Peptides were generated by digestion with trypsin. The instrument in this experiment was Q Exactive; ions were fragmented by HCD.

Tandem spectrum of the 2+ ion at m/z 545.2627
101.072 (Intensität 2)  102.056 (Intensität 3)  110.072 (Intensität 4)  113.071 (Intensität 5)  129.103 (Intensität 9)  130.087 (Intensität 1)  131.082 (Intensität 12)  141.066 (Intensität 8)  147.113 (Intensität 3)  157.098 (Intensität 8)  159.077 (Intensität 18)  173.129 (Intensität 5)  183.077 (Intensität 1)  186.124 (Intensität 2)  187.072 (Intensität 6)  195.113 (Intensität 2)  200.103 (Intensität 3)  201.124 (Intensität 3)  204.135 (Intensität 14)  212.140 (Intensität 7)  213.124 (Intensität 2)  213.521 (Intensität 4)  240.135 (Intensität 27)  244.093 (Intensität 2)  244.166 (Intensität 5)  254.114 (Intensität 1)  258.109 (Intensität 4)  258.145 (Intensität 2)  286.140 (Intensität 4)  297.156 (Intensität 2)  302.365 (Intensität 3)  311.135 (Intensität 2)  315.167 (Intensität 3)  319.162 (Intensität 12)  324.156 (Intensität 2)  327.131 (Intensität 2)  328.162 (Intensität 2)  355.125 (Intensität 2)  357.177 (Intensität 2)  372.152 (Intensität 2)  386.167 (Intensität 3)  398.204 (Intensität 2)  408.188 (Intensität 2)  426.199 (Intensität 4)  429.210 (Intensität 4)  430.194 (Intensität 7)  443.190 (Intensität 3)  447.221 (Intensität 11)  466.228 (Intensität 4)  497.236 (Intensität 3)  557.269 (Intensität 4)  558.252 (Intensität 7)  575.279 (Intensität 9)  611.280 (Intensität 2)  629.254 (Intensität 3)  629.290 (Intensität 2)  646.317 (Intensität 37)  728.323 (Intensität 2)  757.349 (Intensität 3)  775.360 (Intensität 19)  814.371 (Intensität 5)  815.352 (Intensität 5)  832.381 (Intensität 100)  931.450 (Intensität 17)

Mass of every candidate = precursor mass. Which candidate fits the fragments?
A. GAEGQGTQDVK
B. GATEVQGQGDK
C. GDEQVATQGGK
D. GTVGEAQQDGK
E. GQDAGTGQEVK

Choice D, GTVGEAQQDGK.

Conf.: confident
What each peak is: 147.113 (y1) | 204.135 (y2) | 319.162 (y3) | 447.221 (y4) | 575.279 (y5) | 646.317 (y6) | 775.360 (y7) | 832.381 (y8) | 931.450 (y9) | 466.228 (y9 2+) | 159.077 (b2) | 258.145 (b3) | 315.167 (b4) | 129.103 (y1-H2O) | 130.087 (y1-NH3) | 186.124 (y2-H2O) | 429.210 (y4-H2O) | 430.194 (y4-NH3) | 557.269 (y5-H2O) | 558.252 (y5-NH3) | 629.290 (y6-NH3) | 757.349 (y7-H2O) | 814.371 (y8-H2O) | 815.352 (y8-NH3) | 141.066 (b2-H2O) | 240.135 (b3-H2O) | 297.156 (b4-H2O) | 426.199 (b5-H2O) | 497.236 (b6-H2O) | 131.082 (a2) | 157.098 (int VG) | 173.129 (int TV-CO) | 187.072 (int GE) | 200.103 (int AQ) | 201.124 (int TV) | 244.093 (int QD) | 258.109 (int GEA) | 286.140 (int VGE) | 328.162 (int AQQ) | 357.177 (int VGEA) | 372.152 (int QQD) | 386.167 (int GEAQ) | 443.190 (int AQQD) | 101.072 (Imm-Q) | 102.056 (Imm-E)